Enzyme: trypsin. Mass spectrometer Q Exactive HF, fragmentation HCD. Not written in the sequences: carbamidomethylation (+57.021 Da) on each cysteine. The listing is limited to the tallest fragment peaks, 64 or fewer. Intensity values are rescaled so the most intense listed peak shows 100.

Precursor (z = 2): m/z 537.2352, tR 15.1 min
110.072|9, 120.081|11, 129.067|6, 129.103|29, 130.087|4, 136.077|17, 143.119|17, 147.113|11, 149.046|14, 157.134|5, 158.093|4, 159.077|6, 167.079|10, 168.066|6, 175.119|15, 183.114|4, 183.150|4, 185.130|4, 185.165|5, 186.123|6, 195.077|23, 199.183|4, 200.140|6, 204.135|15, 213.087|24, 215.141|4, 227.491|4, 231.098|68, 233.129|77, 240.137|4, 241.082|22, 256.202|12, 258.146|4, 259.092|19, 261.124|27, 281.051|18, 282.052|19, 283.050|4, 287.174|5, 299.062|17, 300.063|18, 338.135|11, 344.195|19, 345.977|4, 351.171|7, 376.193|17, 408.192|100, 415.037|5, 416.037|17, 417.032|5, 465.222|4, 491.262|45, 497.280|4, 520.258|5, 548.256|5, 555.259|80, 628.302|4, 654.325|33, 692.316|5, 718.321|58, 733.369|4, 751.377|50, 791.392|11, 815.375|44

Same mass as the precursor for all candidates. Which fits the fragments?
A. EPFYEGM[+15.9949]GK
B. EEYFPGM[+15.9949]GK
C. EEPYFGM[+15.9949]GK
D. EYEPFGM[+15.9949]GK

EEPYFGM[+15.9949]GK (C). Matched b and y ions per candidate: 4 for A, 6 for B, 8 for C and 5 for D.

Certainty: 99%
Fragment annotation: imm F = 120.08, y1-H2O = 129.10, y1-NH3 = 130.09, imm Y = 136.08, y1 = 147.11, y2-H2O = 186.12, y2 = 204.14, a2 = 231.10, internal PY-CO = 233.13, b2-H2O = 241.08, b2 = 259.09, internal PY = 261.12, y3-CH4SO = 287.17, b3-H2O = 338.14, y4-CH4SO = 344.20, y3 = 351.17, y4 = 408.19, y5-CH4SO = 491.26, y5 = 555.26, y6-CH4SO = 654.33, y6 = 718.32, y7-CH4SO = 751.38, y7 = 815.38